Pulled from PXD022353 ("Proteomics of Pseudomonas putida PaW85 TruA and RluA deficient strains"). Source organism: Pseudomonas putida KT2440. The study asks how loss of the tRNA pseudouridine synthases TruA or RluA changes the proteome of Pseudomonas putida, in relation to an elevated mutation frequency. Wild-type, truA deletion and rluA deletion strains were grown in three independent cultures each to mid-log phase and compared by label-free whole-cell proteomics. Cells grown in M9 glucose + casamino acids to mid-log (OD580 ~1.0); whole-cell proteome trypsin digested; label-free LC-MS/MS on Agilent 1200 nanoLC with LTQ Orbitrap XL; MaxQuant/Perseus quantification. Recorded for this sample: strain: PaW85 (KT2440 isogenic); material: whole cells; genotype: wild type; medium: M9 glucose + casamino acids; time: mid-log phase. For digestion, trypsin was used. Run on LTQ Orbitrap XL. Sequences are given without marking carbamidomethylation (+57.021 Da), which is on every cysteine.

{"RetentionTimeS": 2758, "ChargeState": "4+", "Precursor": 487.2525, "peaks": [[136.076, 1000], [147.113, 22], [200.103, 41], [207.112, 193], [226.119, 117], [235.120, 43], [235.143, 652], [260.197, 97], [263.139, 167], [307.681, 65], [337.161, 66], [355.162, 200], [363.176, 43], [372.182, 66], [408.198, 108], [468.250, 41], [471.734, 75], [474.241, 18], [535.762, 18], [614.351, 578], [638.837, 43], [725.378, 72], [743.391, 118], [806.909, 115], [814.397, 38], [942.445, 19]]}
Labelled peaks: 147.113 is y1 +K, 260.197 is y2 +L, 614.351 is y5 +PQE, 307.681 is y5^2, 638.837 is y11^2, 806.909 is y15^2, 263.139 is b2 +VY, 725.378 is y6-NH3, 235.143 is a2, 200.103 is internal AQ, 226.119 is internal QP, 235.120 is internal HP, 337.161 is internal GAAH, 355.162 is internal PQE, 136.076 is Imm-Y
Call: VYAGAAHPHTAQQPQELK
Probability: 90%
Modified residues: none
Monoisotopic mass: 1944.9806 Da
Bond coverage: 6 of 17
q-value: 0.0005
Protein's organism: Pseudomonas putida
Order not shown by the fragments: V1-Y2, G4-H7, P8-Q13, P14-E16